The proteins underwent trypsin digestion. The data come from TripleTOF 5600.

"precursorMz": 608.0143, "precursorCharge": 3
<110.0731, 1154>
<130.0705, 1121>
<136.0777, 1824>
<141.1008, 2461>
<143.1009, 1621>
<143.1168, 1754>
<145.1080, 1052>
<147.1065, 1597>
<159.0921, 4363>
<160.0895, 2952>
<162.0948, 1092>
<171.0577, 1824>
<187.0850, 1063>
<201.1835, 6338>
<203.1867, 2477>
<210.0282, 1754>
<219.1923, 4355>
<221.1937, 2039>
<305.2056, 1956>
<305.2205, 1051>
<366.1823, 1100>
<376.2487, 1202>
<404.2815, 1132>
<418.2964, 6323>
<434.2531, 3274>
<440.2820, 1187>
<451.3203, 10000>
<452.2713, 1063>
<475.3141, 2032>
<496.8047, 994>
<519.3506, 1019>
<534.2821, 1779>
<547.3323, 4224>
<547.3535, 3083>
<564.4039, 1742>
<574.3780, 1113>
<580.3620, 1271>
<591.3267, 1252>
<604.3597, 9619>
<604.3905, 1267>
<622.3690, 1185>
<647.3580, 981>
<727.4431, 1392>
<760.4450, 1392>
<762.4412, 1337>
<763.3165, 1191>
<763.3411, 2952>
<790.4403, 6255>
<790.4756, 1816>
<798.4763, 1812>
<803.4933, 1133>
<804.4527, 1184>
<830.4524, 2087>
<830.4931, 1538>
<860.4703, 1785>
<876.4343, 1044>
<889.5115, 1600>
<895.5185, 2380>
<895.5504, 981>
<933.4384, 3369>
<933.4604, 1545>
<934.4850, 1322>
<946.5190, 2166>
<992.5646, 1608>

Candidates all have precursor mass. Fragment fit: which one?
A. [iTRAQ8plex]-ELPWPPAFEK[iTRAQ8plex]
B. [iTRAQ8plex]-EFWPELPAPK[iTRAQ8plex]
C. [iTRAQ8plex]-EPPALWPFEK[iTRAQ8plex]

Option: A; peptide: [iTRAQ8plex]-ELPWPPAFEK[iTRAQ8plex].

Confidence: 99%
Matched peaks:
m/z 159.0921: immonium W
m/z 434.2531: b1
m/z 451.3203: y1
m/z 519.3506: a2
m/z 547.3323: b2
m/z 580.3620: y2
m/z 727.4431: y3
m/z 798.4763: y4
m/z 895.5185: y5
m/z 992.5646: y6